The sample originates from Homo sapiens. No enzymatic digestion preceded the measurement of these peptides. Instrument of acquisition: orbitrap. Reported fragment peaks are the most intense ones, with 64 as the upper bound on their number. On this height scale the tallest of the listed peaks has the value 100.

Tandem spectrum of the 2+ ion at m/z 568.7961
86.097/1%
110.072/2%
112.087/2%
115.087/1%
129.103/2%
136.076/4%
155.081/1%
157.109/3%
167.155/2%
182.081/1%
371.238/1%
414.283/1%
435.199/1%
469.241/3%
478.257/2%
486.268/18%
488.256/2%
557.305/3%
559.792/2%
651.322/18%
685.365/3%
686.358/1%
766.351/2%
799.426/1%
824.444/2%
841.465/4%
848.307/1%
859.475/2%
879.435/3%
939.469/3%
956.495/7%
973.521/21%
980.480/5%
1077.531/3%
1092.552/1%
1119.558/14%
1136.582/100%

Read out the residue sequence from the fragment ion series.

Precursor (2+) at m/z 568.7961: neutral mass 1135.578 Da.

y ladder (C-terminus first), start = water + proton (19.018):
y1 182.081: +163.063 = Y
y ion 651.322: +469.241 = an unresolved gap
y ion 766.351: +115.029 = D
y ion 879.435: +113.084 = L/I
y ion 980.480: +101.045 = T
Between the last y ion and the whole peptide (MH+): 156.10 = R

Stepping through the b ions from the N-terminus, beginning from a proton (1.007):
b ion 371.238: +370.231 = an unresolved gap
b ion 486.268: +115.030 = D
b ion 557.305: +71.037 = A
b ion 685.365: +128.060 = Q
b ion 841.465: +156.100 = R
Interval from the last b ion to the full peptide (MH+ less H2O): 277.11 = possibly N + Y (order not shown)

Across the two ladders, b 841.465 to the complement of y 182.081: 114.05 = N

The spectrum matches RTLDAQRNY, whose calculated mass is 1135.573 Da. The steps do not tell L from I, so the letters chosen there are not shown by the ladders.

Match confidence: very high
Matched peaks:
182.081  y_1
651.322  y_5
766.351  y_6
879.435  y_7
980.480  y_8
371.238  b_3
486.268  b_4
557.305  b_5
685.365  b_6
841.465  b_7
478.257  b_8++
435.199  y_3-NH3
469.241  b_4-NH3
824.444  b_7-NH3
559.792  precursor-H2O++
1136.582  precursor
86.097  immonium L/I
112.087  immonium R-NH3
136.076  immonium Y